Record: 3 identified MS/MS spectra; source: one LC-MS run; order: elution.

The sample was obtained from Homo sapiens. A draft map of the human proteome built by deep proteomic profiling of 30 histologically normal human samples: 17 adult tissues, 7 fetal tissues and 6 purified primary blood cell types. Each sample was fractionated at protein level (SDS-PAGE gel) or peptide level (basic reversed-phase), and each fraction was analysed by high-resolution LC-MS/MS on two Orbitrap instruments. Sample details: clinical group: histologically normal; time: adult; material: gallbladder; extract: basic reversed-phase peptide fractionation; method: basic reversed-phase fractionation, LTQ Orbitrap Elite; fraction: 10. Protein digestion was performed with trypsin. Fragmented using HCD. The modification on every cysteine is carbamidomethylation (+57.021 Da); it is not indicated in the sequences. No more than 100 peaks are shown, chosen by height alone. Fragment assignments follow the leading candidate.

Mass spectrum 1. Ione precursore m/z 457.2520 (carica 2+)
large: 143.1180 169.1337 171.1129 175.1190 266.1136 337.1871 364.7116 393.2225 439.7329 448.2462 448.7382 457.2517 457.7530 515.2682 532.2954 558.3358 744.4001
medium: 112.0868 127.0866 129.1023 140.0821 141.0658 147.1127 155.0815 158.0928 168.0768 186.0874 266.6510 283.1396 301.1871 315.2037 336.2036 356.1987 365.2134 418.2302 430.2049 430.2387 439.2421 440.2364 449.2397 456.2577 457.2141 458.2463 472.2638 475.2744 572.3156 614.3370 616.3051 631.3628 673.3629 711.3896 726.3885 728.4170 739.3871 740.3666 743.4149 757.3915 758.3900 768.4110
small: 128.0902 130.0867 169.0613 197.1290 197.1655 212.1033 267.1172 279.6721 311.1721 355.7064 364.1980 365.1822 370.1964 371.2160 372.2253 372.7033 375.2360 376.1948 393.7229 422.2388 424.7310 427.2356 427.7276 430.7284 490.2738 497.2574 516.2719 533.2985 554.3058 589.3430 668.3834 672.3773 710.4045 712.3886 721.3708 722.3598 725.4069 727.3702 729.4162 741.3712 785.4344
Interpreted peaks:
175.1190 y1 +R
475.2744 y4 +SGR
532.2954 y5 +G
266.6510 y5++
631.3628 y6 +V
728.4170 y7 +P
364.7116 y7++
785.4344 y8 +G
393.2225 y8++
186.0874 b2 +QG
283.1396 b3 +P
739.3871 b8
370.1964 b8++
371.2160 y3-NH3
515.2682 y5-NH3
614.3370 y6-NH3
710.4045 y7-H2O
711.3896 y7-NH3
355.7064 y7-H2O++
356.1987 y7-NH3++
768.4110 y8-NH3
168.0768 b2-H2O
169.0613 b2-NH3
266.1136 b3-NH3
364.1980 b4-H2O
365.1822 b4-NH3
721.3708 b8-H2O
722.3598 b8-NH3
158.0928 a2
448.2462 precursor-H2O++
448.7382 precursor-NH3++
457.2517 precursor++
127.0866 int(GP-CO)
155.0815 int(GP)
169.1337 int(PV-CO)
197.1290 int(PV)
311.1721 int(GPVG)
554.3058 int(PVGSGR)
112.0868 R-NH3 immonium
128.0902 int(GP-CO) isotope
267.1172 b3-NH3 isotope
365.2134 y7++ isotope
393.7229 y8++ isotope
449.2397 precursor-NH3++ isotope
457.7530 precursor++ isotope
516.2719 y5-NH3 isotope
533.2985 y5 isotope
712.3886 y7-NH3 isotope
729.4162 y7 isotope
Proposed peptide: QGPVGSGRR
How sure: near certain

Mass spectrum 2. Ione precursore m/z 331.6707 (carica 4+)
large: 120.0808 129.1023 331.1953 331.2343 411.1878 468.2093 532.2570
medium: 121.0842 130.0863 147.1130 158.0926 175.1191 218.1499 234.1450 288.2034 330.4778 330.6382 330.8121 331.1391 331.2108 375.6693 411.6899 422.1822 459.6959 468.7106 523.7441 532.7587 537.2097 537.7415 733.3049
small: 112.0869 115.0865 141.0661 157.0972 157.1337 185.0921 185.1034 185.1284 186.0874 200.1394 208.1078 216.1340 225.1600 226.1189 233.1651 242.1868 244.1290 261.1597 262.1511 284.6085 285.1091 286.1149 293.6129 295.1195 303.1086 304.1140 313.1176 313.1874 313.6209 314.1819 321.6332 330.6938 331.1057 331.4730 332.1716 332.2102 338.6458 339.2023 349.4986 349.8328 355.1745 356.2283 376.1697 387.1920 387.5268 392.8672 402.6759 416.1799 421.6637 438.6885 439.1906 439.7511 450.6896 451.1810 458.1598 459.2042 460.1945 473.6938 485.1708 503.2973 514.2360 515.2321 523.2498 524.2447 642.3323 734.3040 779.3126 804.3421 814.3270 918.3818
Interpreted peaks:
175.1191 y1 +R
262.1511 y2 +S
422.1822 y3 +C
537.2097 y4 +D
375.6693 y6++ +GR
411.1878 y7++ +A
468.2093 y8++ +N
532.2570 y9++ +K
355.1745 y9+++
392.8672 y10+++ +L
261.1597 b2 +FL
503.2973 b4 +KN
158.0926 y1-NH3
338.6458 y5-NH3++
733.3049 y6-NH3
804.3421 y7-NH3
402.6759 y7-NH3++
918.3818 y8-NH3
459.2042 y8-H2O++
459.6959 y8-NH3++
523.7441 y9-NH3++
523.2498 b9-NH3++
233.1651 a2
186.0874 int(NA)
242.1868 int(LK)
314.1819 int(KNA)
356.2283 int(LKN)
112.0869 R-NH3 immonium
120.0808 F immonium
121.0842 F immonium isotope
376.1697 y6++ isotope
411.6899 y7++ isotope
460.1945 y8-NH3++ isotope
468.7106 y8++ isotope
524.2447 y9-NH3++ isotope
532.7587 y9++ isotope
734.3040 y6-NH3 isotope
Proposed peptide: FLKNAGRDCSR
How sure: near certain

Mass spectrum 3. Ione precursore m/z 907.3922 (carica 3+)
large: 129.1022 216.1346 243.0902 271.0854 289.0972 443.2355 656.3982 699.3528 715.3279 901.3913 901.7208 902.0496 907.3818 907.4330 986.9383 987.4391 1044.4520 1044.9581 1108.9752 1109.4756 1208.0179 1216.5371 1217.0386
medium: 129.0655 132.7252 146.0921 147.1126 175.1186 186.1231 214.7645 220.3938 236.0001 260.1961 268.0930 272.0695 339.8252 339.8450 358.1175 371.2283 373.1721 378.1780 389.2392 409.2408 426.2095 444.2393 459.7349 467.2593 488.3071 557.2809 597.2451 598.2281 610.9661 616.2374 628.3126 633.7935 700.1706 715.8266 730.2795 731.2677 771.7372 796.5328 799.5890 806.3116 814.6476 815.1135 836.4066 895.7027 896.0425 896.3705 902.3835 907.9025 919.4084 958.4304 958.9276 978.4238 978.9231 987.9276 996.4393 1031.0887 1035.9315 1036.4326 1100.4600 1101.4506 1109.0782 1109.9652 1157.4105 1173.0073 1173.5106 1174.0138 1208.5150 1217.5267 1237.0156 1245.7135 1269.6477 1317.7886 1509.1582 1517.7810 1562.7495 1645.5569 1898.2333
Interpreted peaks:
175.1186 y1 +R
443.2355 y4 +PNG
557.2809 y5 +N
628.3126 y6 +A
699.3528 y7 +A
836.4066 y8 +H
996.4393 y9 +C
633.7935 y11++ +NR
715.3279 y12++ +Y
958.4304 y16++
986.9383 y17++ +G
1044.4520 y18++ +D
1108.9752 y19++ +E
1173.0073 y20++ +K
1216.5371 y21++ +S
289.0972 b2 +QC
426.2095 y4-NH3
1035.9315 y18-NH3++
1100.4600 y19-NH3++
1208.0179 y21-NH3++
271.0854 b2-H2O
272.0695 b2-NH3
358.1175 b3-H2O
616.2374 b5-NH3
730.2795 b6-H2O
731.2677 b6-NH3
216.1346 int(SK)
373.1721 int(KED)
444.2393 y4 isotope
715.8266 y12++ isotope
958.9276 y16++ isotope
987.4391 y17++ isotope
1036.4326 y18-NH3++ isotope
1044.9581 y18++ isotope
1109.4756 y19++ isotope
1173.5106 y20++ isotope
1174.0138 y20++ 2nd isotope
1208.5150 y21-NH3++ isotope
1217.0386 y21++ isotope
Proposed peptide: QCSKEDGGGWWYNRCHAANPNGR
How sure: near certain